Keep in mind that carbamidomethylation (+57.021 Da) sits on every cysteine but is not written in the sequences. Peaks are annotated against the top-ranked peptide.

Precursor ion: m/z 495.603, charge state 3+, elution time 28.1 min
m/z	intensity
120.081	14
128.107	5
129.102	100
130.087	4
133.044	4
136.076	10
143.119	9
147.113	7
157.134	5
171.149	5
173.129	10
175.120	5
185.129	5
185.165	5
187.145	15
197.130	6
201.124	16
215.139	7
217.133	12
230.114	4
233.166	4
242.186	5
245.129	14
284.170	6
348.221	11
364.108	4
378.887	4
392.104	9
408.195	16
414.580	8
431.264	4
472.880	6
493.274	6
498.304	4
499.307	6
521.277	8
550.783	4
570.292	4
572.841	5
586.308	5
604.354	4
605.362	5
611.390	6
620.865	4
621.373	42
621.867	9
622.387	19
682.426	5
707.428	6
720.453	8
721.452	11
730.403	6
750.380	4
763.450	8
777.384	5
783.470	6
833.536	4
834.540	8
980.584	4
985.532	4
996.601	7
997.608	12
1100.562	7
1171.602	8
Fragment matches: 129.102 (y_1-H2O) | 201.124 (b_2) | 173.129 (a_2) | 1171.602 (y_11) | 1100.562 (y_10) | 147.113 (y_1) | 284.170 (y_2) | 611.390 (y_5) | 493.274 (y_9++) | 783.470 (y_7) | 586.308 (y_11++) | 682.426 (y_6) | 985.532 (y_9) | 130.087 (y_1-NH3) | 550.783 (y_10++) | 498.304 (y_4)
Ranked matches:
- VTIADSDTALTLHK (99%)
Formula: C64H109N17O23 | Calculated mass: 1483.7882 Da | Backbone bonds with an ion: 10 of 13 | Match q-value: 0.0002 | Precursor neutral mass: 1483.787 Da | Order not shown by the fragments: V1-T2, S6-D7, T11-L12

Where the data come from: Digestion enzyme: trypsin. MS/MS on LTQ Orbitrap Elite, fragmentation by HCD.